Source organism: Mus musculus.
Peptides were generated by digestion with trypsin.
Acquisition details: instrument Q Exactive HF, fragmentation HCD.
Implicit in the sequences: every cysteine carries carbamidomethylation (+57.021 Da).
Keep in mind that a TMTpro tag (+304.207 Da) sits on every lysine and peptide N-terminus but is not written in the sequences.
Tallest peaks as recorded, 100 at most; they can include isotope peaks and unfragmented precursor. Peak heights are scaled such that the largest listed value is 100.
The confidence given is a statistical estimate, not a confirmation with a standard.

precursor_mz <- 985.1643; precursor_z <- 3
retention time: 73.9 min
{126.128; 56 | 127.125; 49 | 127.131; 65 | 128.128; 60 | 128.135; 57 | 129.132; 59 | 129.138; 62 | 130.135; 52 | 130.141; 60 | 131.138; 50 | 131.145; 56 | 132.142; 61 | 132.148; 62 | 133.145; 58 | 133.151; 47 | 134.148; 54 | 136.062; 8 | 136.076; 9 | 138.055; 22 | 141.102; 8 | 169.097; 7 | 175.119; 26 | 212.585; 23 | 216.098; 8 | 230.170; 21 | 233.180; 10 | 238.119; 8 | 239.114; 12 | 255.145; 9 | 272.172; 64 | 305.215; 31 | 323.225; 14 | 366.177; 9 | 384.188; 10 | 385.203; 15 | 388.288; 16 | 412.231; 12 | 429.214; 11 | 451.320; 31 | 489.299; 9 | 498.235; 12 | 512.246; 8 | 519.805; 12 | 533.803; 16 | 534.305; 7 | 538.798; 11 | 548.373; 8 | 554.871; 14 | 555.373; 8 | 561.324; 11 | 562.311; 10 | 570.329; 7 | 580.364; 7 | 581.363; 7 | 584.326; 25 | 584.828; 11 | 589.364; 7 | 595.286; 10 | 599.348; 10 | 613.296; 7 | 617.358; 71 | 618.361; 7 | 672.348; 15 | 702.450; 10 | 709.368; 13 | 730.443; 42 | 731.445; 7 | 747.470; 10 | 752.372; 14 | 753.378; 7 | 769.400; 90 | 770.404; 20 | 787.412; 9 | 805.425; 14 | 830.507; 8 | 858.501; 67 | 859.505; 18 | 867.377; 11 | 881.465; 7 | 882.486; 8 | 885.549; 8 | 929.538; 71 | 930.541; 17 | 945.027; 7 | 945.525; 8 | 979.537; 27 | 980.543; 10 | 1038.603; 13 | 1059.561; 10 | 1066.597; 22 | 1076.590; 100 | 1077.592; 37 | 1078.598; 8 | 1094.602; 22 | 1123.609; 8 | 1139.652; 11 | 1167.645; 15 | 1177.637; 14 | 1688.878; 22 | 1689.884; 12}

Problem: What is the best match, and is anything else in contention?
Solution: PSQLQAHTPASQQTPPLPPYAS[Phospho]PR
How sure: very strong

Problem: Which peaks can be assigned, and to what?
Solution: tag reporter at 126.128, tag reporter at 127.125, tag reporter at 127.131, tag reporter at 128.128, tag reporter at 128.135, tag reporter at 129.132, tag reporter at 129.138, tag reporter at 130.135, tag reporter at 130.141, tag reporter at 131.138, tag reporter at 131.145, tag reporter at 132.142, tag reporter at 132.148, tag reporter at 133.145, tag reporter at 133.151, tag reporter at 134.148, immonium Y at 136.076, internal PA-CO at 141.102, internal PA at 169.097, y1 at 175.119, internal SQ at 216.098, internal HT at 239.114, y2-NH3 at 255.145, y2 at 272.172, intact tag at 305.215, internal PASQ at 384.188, y7-H3PO4++ at 385.203, y4-H3PO4 at 412.231, internal PPYA at 429.214, b2 at 489.299, internal PASQQ at 512.246, b7++ at 533.803, b7++ isotope at 534.305, y10-H3PO4++ at 538.798, b8++ at 584.326, b8++ isotope at 584.828, a3 at 589.364, b3-H2O at 599.348, internal PASQQT at 613.296, b3 at 617.358, b3 isotope at 618.361, y6-H3PO4 at 672.348, a4 at 702.450, b4 at 730.443, b4 isotope at 731.445, y7-H3PO4 at 769.400, y7-H3PO4 isotope at 770.404, a5 at 830.507, b5 at 858.501, b5 isotope at 859.505, y7 at 867.377, b14-H2O++ at 881.465, y8-H3PO4 at 882.486, b6 at 929.538, b6 isotope at 930.541, y9-H3PO4 at 979.537, y9-H3PO4 isotope at 980.543, a7 at 1038.603, b7 at 1066.597, y10-H3PO4 at 1076.590, y10-H3PO4 isotope at 1077.592, y10-H3PO4 2nd isotope at 1078.598, a8 at 1139.652, b8 at 1167.645, y11-H3PO4 at 1177.637, y16-H3PO4 at 1688.878, y16-H3PO4 isotope at 1689.884

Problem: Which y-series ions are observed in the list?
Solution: y1, y2 and y7.

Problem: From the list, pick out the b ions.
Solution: b2, b3, b4, b5, b6, b7 and b8.

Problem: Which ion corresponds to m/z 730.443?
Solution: m/z 730.443 is identified as b4, representing the first 4 residues (PSQL), charge 1+.

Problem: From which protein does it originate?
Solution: Paired amphipathic helix protein Sin3a (Sin3a, Q60520), residues 253 to 276.